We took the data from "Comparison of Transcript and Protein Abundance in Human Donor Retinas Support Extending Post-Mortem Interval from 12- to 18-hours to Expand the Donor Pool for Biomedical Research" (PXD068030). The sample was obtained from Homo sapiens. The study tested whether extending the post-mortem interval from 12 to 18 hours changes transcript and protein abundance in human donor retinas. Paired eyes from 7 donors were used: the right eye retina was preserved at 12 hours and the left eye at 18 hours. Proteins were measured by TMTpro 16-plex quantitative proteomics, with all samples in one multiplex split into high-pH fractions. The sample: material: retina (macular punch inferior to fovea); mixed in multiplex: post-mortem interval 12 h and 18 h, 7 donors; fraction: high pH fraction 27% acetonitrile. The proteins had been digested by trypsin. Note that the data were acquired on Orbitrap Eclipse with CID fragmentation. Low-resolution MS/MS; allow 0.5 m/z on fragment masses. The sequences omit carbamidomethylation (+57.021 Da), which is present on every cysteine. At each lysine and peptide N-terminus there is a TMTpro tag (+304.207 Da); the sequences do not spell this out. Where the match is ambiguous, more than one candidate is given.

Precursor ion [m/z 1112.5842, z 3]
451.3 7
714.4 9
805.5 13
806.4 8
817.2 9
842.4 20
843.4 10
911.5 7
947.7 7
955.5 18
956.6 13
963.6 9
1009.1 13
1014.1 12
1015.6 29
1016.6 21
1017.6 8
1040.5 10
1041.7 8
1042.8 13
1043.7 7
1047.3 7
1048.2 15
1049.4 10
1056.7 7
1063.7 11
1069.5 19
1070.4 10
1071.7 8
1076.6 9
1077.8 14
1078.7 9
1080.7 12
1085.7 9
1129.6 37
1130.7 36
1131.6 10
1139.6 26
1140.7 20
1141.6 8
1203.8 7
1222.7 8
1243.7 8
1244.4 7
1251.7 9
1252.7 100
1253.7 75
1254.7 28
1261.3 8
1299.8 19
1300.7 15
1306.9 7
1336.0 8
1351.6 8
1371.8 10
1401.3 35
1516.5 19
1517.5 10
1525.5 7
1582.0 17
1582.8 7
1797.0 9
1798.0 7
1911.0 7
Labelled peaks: b9 1252.7, b9 iso1 1253.7, y10 1130.7, y9 1015.6, b8 1139.6, y9 iso1 1016.6, b8 iso1 1140.7, y7 805.5, y20++ 1042.8, y13 1371.8, y10 iso1 1131.6, b7 1040.5, y11 1243.7, y7 iso1 806.4, b7 iso1 1041.7, b18++ 1047.3, b6 911.5
Top hit: AFADAMEVIPSTLAENAGLN[+0.9840]PISTVTELR - favoured, 70% / AFADAMEVIPSTLAEN[+0.9840]AGLNPISTVTELR - outside chance, 5%
Neutral mass: 3334.731 Da